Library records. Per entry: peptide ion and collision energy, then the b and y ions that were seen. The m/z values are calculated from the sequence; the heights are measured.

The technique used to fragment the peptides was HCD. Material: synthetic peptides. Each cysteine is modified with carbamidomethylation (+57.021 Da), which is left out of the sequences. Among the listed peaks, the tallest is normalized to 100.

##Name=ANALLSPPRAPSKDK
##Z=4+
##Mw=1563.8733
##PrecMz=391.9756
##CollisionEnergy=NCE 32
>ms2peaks
• 147.11 [24] y1
• 186.09 [51] b2
• 257.12 [23] b3
• 262.14 [29] y2
• 332.53 [17] y9+++
• 361.54 [2] y10+++
• 370.21 [5] b4
• 390.23 [4] y3
• 449.76 [47] y8++
• 477.27 [2] y4
• 498.29 [100] y9++
• 541.80 [70] y10++
• 574.32 [3] y5
• 588.33 [2] b12++
• 598.34 [20] y11++
• 645.36 [3] y6
• 654.89 [4] y12++
• 801.46 [2] y7
• 898.51 [18] y8
• 995.56 [8] y9
• 1082.60 [3] y10

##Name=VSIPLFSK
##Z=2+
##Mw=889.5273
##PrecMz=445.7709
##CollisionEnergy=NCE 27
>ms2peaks
• 147.11 [2] y1
• 187.11 [18] b2
• 234.14 [3] y2
• 296.18 [10] y5++
• 300.19 [1] b3
• 352.72 [7] y6++
• 381.21 [9] y3
• 494.30 [3] y4
• 591.35 [100] y5
• 704.43 [22] y6
• 791.47 [32] y7

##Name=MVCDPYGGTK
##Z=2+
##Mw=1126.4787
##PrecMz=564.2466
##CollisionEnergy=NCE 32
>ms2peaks
• 147.11 [21] y1
• 231.12 [22] b2
• 248.16 [2] y2
• 305.18 [4] y3
• 311.66 [2] y6++
• 362.20 [15] y4
• 391.15 [5] b3
• 449.19 [7] y8++
• 498.73 [4] y9++
• 506.17 [2] b4
• 525.27 [4] y5
• 622.32 [100] y6
• 737.35 [24] y7
• 880.33 [6] b8
• 897.38 [79] y8
• 996.45 [13] y9

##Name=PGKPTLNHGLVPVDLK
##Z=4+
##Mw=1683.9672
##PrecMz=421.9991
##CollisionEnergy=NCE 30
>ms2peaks
• 147.11 [18] y1
• 155.08 [5] b2
• 260.20 [43] y2
• 282.49 [18] b8+++
• 283.18 [14] b3
• 286.18 [23] y5++
• 301.50 [25] b9+++
• 339.19 [8] b10+++
• 372.22 [1] b11+++
• 375.22 [21] y3
• 423.24 [8] b8++
• 451.75 [100] b9++
• 474.29 [12] y4
• 481.28 [1] b5
• 508.29 [62] b10++
• 557.82 [29] b11++
• 571.34 [73] y5
• 670.41 [5] y6
• 701.91 [1] y13++
• 708.40 [1] b7
• 840.52 [1] y8
• 902.48 [1] b9
• 1015.57 [1] b10
• 1114.64 [1] b11

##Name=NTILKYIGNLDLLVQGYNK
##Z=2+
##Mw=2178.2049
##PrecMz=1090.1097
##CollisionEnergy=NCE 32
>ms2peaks
• 147.11 [7] y1
• 216.10 [79] b2
• 261.16 [31] y2
• 329.18 [100] b3
• 424.22 [11] y3
• 442.27 [35] b4
• 481.24 [52] y4
• 570.36 [6] b5
• 609.30 [53] y5
• 623.35 [13] b11++
• 708.37 [47] y6
• 733.42 [60] b6
• 821.45 [32] y7
• 846.51 [23] b7
• 869.48 [10] y15++
• 926.02 [5] y16++
• 934.54 [31] y8
• 1017.57 [5] b9
• 1049.56 [21] y9
• 1130.66 [6] b10
• 1162.65 [11] y10
• 1245.68 [10] b11
• 1276.69 [15] y11
• 1333.71 [66] y12
• 1358.77 [7] b12
• 1446.80 [40] y13
• 1471.85 [4] b13
• 1570.92 [5] b14
• 1609.86 [45] y14
• 1737.95 [18] y15
• 1851.04 [9] y16

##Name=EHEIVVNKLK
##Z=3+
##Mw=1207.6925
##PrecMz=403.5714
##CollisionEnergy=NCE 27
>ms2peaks
• 147.11 [12] y1
• 194.65 [1] y3++
• 251.67 [6] y4++
• 255.12 [1] b4++
• 260.20 [15] y2
• 267.11 [24] b2
• 301.21 [18] y5++
• 304.66 [1] b5++
• 350.74 [4] y6++
• 388.29 [16] y3
• 396.15 [46] b3
• 407.28 [2] y7++
• 471.80 [5] y8++
• 475.26 [1] b8++
• 502.33 [100] y4
• 509.24 [69] b4
• 531.80 [4] b9++
• 540.33 [5] y9++
• 601.40 [72] y5
• 608.30 [46] b5
• 700.47 [11] y6
• 707.37 [4] b6
• 813.56 [1] y7